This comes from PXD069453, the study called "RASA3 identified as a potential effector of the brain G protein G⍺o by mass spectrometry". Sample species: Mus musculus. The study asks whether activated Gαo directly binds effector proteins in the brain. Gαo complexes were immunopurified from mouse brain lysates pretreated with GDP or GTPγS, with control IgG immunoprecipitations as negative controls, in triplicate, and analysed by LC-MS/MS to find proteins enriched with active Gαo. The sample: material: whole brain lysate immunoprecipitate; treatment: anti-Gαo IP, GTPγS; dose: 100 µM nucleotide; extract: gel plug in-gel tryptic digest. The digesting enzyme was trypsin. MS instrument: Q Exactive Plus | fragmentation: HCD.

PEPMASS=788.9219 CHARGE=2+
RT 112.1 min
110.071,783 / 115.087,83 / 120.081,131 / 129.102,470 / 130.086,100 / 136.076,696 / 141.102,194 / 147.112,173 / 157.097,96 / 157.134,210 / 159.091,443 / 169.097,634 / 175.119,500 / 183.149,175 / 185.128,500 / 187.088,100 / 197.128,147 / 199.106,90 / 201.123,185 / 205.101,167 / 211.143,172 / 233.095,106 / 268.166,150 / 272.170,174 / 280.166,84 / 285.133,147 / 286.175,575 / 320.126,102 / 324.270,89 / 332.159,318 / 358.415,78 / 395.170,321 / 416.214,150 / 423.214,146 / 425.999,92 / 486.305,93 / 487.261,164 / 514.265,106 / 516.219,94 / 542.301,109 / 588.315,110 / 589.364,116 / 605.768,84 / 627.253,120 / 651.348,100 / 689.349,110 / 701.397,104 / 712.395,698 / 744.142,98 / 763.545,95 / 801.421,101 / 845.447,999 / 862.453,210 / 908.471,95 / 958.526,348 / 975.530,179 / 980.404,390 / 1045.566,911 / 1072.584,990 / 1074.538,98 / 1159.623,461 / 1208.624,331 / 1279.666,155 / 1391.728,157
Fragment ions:
m/z 175.119: y1 +R
m/z 272.170: y2 +P
m/z 487.261: y5 +GAS
m/z 588.315: y6 +T
m/z 701.397: y7 +L
m/z 845.447: y9 +GS
m/z 958.526: y10 +L
m/z 1045.566: y11 +S
m/z 1208.624: y12 +Y
m/z 1279.666: y13 +A
m/z 201.123: b2 +LS
m/z 280.166: b3-H2O
m/z 514.265: b5-H2O
m/z 332.159: internal PAY
m/z 136.076: imm Y
Call: LSPAYSLGSLTGASPR - 0.99
PTMs: none; Elemental formula: C69H113N19O23; Precursor error: +2.3 ppm; Protein: Pleckstrin homology-like domain family B member 1 (Phldb1, Q6PDH0); Species: Mus musculus; Order taken from the database: L1-S2, G8-S9, G12-S14